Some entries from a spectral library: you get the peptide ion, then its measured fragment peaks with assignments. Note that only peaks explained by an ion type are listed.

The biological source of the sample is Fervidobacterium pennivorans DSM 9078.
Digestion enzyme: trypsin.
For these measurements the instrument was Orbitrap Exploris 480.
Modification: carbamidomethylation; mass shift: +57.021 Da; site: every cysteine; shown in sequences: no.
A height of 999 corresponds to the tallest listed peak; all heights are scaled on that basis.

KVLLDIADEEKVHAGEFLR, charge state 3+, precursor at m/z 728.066
120.081 180 imm F
175.119 370 y1
200.176 95 a2
210.160 108 b2-H2O
211.144 101 b2-NH3
228.170 231 b2
313.259 130 a3
323.244 111 b3-H2O
341.251 138 b3
342.202 387 internal LLD
426.343 120 a4
435.270 112 y3
441.269 69 internal VLLD
454.340 114 b4
464.753 66 y8++
528.800 98 y9++
569.364 101 b5
593.321 103 y10++
621.334 448 y5
648.842 69 y11-H2O++
657.842 187 y11++
692.373 640 y6
722.389 115 precursor-NH3+++
750.874 397 y13++
807.414 403 y14++
829.429 999 y7
864.930 556 y15++
865.429 673 y15++ 13C
868.513 87 b8
921.471 625 y16++
928.499 510 y8
978.014 966 y17++
1027.547 351 y18++
1056.598 187 y9
1185.641 126 y10
1314.684 119 y11
1429.703 200 y12
1500.744 205 y13
How sure: 0.99

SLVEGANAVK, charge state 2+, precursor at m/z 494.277
129.102 73 y1-H2O
130.087 27 y1-NH3
147.113 62 y1
173.128 999 a2
185.165 46 internal LV-CO
186.088 17 internal AN
201.123 583 b2
213.159 13 internal LV
229.118 72 internal VE
243.110 21 internal GAN
246.182 38 y2
257.124 10 internal ANA
285.156 16 internal NAV
300.192 41 b3
314.146 70 internal GANA
317.218 45 y3
385.216 11 y8-H2O++
394.218 11 y8++
414.231 10 y4-NH3
431.262 38 y4
502.297 19 y5
559.319 257 y6
670.348 61 y7-H2O
688.361 356 y7
787.430 341 y8
How sure: 0.99

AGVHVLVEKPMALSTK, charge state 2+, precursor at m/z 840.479
129.102 149 y1-H2O
130.087 40 y1-NH3
147.113 122 y1
185.165 56 internal VL-CO
209.139 200 internal VH-CO
213.160 73 internal VL
237.134 312 internal VH
240.135 43 internal EK-H2O
248.161 133 y2
258.144 44 internal EK
300.136 114 internal PMA
335.192 307 y3
336.200 51 internal VHV
337.198 366 a4
347.181 33 b4-H2O
350.219 67 internal HVL
365.193 999 b4
393.228 37 internal GVHV
413.222 72 internal PMAL
436.266 448 a5
448.278 113 y4
464.261 858 b5
519.313 95 y5
549.351 108 a6
577.345 428 b6
633.323 34 y6-NH3
648.421 59 a7
676.415 273 b7
726.914 262 y13++
729.393 55 y7-H2O
747.405 574 y7
805.458 225 b8
831.475 70 precursor-H2O++
857.490 37 y8-H2O
875.502 245 y8
986.528 84 y9-H2O
1004.542 343 y9
1085.602 38 y10-H2O
1103.613 442 y10
1198.694 62 y11-H2O
1216.696 880 y11
1232.680 37 b12
1315.765 308 y12
1345.777 64 b13
How sure: 0.99

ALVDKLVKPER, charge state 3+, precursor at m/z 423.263
157.133 999 a2
158.135 57 a2 13C
175.118 447 y1
185.129 283 b2
357.213 98 internal DKL
371.233 102 y6++
399.584 66 y10+++
401.213 363 y3
435.280 322 y7++
456.279 177 internal LVDK
492.795 409 y8++
529.309 345 y4
542.331 659 y9++
598.874 116 y10++
628.378 559 y5
741.464 397 y6
How sure: 0.99